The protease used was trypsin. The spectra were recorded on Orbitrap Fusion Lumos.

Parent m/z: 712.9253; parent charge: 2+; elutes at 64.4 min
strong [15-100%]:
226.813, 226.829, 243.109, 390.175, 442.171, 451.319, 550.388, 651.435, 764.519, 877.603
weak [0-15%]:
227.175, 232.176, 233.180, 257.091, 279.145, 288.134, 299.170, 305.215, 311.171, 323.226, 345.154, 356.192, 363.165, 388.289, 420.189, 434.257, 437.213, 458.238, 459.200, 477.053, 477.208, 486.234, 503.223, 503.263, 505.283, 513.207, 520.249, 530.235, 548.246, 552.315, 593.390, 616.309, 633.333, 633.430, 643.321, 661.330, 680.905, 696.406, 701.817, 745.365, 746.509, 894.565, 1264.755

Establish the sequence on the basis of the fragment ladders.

A precursor at m/z 712.9253 with charge 2+ means a neutral mass of 1423.836 Da.

y-ion series, C-terminus onward, starting at 19.018 (water plus a proton):
y1 451.319: +432.301 = K(+304.21)
y2 550.388: +99.069 = V
y3 651.435: +101.047 = T
y4 764.519: +113.084 = L/I
y5 877.603: +113.084 = L/I
Remaining mass between the last y ion and MH+: 547.24 = a gap that this step does not resolve

b series, N-terminal end first, starting from the mass of a proton (1.007):
b? 363.165: +362.158 = a gap that this step does not resolve
b? 420.189: +57.024 = G
b? 548.246: +128.057 = Q
b? 661.330: +113.084 = L/I

Reading, N- to C-terminus: (362.158 Da)GQLLTVK[TMTpro] (unresolved stretches are given as masses). L = Leu or Ile.

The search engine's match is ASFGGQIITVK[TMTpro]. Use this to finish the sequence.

362.158 = ASFG (calculated 362.159)
Peptide mass: 1423.836 Da (calculated).

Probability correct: 99%
Annotated peaks: [(451.319, "y1"), (550.388, "y2"), (651.435, "y3"), (764.519, "y4"), (877.603, "y5"), (363.165, "b4"), (420.189, "b5"), (548.246, "b6"), (661.330, "b7"), (633.430, "y3-H2O"), (746.509, "y4-H2O"), (288.134, "b3-H2O"), (345.154, "b4-H2O"), (530.235, "b6-H2O"), (643.321, "b7-H2O"), (520.249, "a6"), (633.333, "a7"), (227.175, "int(II)"), (243.109, "int(GGQ)"), (299.170, "int(GQI)"), (356.192, "int(GGQI)"), (390.175, "int(FGGQ)"), (305.215, "cleaved tag")]